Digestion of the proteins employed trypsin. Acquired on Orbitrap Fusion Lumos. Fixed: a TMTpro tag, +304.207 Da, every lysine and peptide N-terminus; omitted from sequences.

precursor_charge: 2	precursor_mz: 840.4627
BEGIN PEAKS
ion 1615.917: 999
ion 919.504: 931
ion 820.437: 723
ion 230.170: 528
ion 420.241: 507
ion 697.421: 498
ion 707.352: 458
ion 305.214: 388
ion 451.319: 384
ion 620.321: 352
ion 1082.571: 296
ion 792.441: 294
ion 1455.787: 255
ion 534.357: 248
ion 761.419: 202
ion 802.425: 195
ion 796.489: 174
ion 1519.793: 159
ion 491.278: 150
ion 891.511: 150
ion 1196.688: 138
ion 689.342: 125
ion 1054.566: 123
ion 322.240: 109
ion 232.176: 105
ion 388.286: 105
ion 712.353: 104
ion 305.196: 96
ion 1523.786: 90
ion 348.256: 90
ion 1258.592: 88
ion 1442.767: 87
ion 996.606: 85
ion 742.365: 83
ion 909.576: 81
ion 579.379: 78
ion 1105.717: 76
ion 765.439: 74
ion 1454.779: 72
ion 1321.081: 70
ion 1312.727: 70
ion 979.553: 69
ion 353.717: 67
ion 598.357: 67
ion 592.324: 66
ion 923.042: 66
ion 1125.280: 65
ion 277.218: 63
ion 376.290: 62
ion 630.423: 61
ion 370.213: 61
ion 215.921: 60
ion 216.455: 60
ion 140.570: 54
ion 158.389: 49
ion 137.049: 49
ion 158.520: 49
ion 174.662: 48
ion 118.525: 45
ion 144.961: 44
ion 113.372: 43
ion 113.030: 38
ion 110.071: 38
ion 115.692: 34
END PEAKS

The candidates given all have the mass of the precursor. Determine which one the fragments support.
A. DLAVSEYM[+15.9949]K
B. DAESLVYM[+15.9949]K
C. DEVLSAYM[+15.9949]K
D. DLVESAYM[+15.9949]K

B

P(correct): 99%
Fragment matches: whole tag (305.214), b1 (420.241), y1 (451.319), b2 (491.278), y2-CH4SO (534.357), a3 (592.324), y2 (598.357), b3 (620.321), b4-H2O (689.342), y3-CH4SO (697.421), b4 (707.352), y3 (761.419), a5 (792.441), y4-CH4SO (796.489), b5-H2O (802.425), b5 (820.437), a6 (891.511), y5-CH4SO (909.576), b6 (919.504), y6-CH4SO (996.606), b7 (1082.571), y8-CH4SO (1196.688)